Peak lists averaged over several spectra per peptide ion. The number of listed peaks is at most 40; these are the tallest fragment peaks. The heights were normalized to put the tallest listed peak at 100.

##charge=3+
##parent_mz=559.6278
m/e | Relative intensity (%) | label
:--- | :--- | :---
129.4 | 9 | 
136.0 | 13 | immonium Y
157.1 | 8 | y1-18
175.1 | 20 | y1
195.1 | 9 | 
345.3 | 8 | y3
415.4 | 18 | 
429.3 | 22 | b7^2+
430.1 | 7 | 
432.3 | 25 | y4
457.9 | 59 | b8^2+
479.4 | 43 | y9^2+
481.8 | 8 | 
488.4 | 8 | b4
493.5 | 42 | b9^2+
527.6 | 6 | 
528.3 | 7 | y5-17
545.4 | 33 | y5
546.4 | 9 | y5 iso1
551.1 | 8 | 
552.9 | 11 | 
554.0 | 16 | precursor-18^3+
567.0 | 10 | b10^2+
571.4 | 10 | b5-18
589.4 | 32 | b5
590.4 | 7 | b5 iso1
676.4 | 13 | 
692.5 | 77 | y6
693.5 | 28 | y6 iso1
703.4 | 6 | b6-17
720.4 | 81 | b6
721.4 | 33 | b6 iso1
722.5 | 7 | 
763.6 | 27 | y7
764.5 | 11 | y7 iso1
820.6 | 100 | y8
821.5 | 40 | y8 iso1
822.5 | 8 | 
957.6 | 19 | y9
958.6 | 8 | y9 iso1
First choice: RYPATMHGAFISGLR
Chance of being right: 0.99
Runners-up: none in contention
Elemental formula: C75H117N23O19S
Calculated monoisotopic mass: 1675.8617 Da
Bonds covered: 10 of 14

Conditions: Organism(s): Zea mays. These are HCD spectra. Fragment m/z values are accurate only to about 0.5.